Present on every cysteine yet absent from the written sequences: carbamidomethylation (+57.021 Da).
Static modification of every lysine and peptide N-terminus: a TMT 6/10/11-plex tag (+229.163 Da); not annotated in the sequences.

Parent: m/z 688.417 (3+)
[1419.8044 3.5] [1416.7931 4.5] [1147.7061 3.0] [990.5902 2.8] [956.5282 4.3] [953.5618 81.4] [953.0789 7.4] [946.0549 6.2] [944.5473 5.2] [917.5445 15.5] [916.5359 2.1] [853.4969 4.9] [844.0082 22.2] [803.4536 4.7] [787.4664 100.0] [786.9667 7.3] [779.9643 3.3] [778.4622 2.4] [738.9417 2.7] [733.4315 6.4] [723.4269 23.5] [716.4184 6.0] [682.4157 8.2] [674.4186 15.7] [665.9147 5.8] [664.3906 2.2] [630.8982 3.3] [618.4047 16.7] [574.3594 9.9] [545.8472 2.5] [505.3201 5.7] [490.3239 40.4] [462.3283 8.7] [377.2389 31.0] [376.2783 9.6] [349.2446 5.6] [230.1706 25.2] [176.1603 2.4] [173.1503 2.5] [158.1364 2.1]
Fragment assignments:
- 376.2783: y1
- 505.3201: y2
- 618.4047: y3
- 733.4315: y4
- 545.8472: y5^2+
- 1147.7061: y6
- 574.3594: y6^2+
- 630.8982: y7^2+
- 674.4186: y8^2+
- 738.9417: y9^2+
- 787.4664: y10^2+
- 844.0082: y11^2+
- 377.2389: b1
- 490.3239: b2
- 716.4184: b4
- 803.4536: b5
- 916.5359: b6
- 665.9147: b8^2+
- 723.4269: b9^2+
- 779.9643: b10^2+
- 778.4622: y10-H2O^2+
- 349.2446: a1
- 462.3283: a2
- 682.4157: precursor-H2O^3+
- 230.1706: tag ion
Match: FIPESIGKDIEK 99%
Modifications: only the fixed ones; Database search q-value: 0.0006; Observed mass: 2062.229 Da

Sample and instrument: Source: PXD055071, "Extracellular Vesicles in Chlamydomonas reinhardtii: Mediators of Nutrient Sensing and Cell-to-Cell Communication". The sample is from Chlamydomonas reinhardtii. Recorded for this sample: material: extracellular vesicles from culture medium. Proteolysis: trypsin. How were the spectra acquired? On Orbitrap Fusion, using HCD.